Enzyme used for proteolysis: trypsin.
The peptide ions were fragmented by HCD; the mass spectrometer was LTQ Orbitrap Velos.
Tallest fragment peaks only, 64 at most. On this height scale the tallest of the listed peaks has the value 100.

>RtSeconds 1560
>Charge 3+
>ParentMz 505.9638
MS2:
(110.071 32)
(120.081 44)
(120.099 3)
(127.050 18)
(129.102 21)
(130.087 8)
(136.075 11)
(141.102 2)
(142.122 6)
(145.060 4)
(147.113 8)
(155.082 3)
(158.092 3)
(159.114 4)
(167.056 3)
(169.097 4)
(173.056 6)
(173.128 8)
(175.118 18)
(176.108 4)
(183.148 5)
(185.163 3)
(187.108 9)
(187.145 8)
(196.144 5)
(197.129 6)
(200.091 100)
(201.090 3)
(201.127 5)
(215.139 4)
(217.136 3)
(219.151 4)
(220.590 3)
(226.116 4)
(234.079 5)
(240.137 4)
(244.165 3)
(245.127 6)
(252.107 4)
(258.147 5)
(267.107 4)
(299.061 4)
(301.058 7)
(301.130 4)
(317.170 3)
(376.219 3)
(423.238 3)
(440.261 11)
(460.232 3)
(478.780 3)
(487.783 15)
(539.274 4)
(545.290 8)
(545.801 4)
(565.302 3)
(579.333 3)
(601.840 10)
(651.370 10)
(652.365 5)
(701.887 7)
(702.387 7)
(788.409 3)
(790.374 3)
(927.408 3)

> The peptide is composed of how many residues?
The peptide is 13 residues long.

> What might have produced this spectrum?
ITVLDQHLRPPAR - firm

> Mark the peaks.
175.12 -> y1; 440.26 -> y4; 487.78 -> y8++; 545.29 -> y9++; 601.84 -> y10++; 651.37 -> y11++; 701.89 -> y12++; 215.14 -> b2; 158.09 -> y1-NH3; 423.24 -> y4-NH3; 579.33 -> y5-NH3; 197.13 -> b2-H2O; 652.37 -> b6-H2O; 187.15 -> a2; 110.07 -> Imm-H; 702.39 -> y12++ M+1